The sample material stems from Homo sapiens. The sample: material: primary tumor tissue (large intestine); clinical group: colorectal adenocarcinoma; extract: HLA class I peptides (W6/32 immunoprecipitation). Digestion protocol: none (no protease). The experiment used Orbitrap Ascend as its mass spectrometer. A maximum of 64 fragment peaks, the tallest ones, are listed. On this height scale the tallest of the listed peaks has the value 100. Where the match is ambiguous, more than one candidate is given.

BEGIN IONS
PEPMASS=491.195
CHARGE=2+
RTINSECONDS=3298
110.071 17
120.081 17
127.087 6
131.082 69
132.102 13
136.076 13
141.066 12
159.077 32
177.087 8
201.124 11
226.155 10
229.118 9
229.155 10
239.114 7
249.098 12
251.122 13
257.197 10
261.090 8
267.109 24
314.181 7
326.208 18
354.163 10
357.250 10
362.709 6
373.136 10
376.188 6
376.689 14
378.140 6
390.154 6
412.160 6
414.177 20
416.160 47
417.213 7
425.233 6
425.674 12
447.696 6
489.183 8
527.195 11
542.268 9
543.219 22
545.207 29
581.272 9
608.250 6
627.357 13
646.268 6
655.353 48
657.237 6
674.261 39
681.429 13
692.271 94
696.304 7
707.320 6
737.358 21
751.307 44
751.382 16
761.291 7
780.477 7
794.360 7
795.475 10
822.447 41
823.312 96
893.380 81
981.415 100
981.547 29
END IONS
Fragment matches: 416.160 is y3 +HEM, 545.207 is y4 +E, 692.271 is y5 +F, 823.312 is y6 +M, 412.160 is y6(2+), 159.077 is b2 +SA, 261.090 is y2-H2O, 527.195 is y4-H2O, 674.261 is y5-H2O, 141.066 is b2-H2O, 131.082 is a2, 414.177 is FEH internal, 543.219 is FEHE internal, 110.071 is imm(H), 120.081 is imm(F)
Putative peptide: SAMFEHEM (prob. 98%)
Calculated monoisotopic mass: 980.3732 Da; Intensity explained: 40%; Cleavages seen: 4 of 7; Precursor neutral mass: 980.375 Da; Residues the ladder does not order: S1-A2, H6-M8